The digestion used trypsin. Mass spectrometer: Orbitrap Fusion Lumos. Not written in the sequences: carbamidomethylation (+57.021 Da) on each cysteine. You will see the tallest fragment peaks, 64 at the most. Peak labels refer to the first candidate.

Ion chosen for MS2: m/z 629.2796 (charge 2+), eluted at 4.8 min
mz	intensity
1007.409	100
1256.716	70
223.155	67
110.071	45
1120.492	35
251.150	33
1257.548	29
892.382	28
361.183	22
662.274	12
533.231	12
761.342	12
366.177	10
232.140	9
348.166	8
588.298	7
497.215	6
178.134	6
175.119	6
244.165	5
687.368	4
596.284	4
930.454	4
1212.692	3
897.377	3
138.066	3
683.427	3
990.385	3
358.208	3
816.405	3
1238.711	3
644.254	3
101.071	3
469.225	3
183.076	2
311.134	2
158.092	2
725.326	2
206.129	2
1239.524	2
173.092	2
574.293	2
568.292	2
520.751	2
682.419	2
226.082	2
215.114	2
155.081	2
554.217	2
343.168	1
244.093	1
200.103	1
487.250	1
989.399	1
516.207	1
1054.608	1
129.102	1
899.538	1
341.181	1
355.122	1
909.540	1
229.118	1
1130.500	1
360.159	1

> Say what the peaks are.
{"y1 +R": 175.119, "y2 +G": 232.140, "y3 +E": 361.183, "y5 +GD": 533.231, "y6 +E": 662.274, "y7 +V": 761.342, "y8 +M": 892.382, "y9 +D": 1007.409, "y10 +I": 1120.492, "b2 +HI": 251.150, "b3 +D": 366.177, "b4 +M": 497.215, "b5 +V": 596.284, "b6 +E": 725.326, "b8 +GD": 897.377, "y1-NH3": 158.092, "y2-NH3": 215.114, "y3-H2O": 343.168, "y5-NH3": 516.207, "y9-H2O": 989.399, "y9-NH3": 990.385, "b3-H2O": 348.166, "a2": 223.155, "a4": 469.225, "a5": 568.292, "precursor": 1257.548, "int(ID)": 229.118, "int(IDM)": 360.159, "H immonium": 110.071}

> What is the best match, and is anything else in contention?
HIDMVEGDEGR (confidence 99%)